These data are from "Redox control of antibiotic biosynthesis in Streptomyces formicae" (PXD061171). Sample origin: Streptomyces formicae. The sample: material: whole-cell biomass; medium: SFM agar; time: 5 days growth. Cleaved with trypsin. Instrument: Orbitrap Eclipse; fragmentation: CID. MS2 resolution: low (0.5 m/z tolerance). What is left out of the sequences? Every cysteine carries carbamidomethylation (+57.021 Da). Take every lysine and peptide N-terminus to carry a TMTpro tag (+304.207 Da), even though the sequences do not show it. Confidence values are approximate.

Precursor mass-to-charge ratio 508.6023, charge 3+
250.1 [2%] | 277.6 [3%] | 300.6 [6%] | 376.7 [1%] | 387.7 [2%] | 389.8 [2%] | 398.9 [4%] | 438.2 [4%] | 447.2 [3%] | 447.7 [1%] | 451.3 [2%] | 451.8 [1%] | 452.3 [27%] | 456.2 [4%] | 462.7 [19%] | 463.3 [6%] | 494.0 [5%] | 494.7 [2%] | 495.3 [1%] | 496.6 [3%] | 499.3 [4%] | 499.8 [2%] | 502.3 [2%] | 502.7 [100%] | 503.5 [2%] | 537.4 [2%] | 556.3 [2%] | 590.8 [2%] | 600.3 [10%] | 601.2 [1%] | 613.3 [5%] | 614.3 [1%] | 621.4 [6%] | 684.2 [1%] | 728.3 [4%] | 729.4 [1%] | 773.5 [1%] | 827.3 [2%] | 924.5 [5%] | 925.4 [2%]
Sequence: GHTPVDGFYAR
Certainty: 99%
Monoisotopic mass: 1522.7853 Da; Precursor mass error: -0.2 ppm; Share of listed intensity explained: 68%; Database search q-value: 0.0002; Source protein: Tricorn protease homolog (KY5_2665c, A0A291Q885); Protein positions: 232-242; Precursor neutral mass: 1522.785 Da
Fragment annotation: 556.3 (y4), 613.3 (y5), 728.3 (y6), 924.5 (y8), 462.7 (y8++), 499.3 (b2), 600.3 (b3), 300.6 (b3++), 398.9 (b5++), 456.2 (b6++), 447.2 (b6-H2O++), 502.7 (p-H2O+++), 601.2 (b3 13C), 614.3 (y5 13C), 729.4 (y6 13C), 925.4 (y8 13C)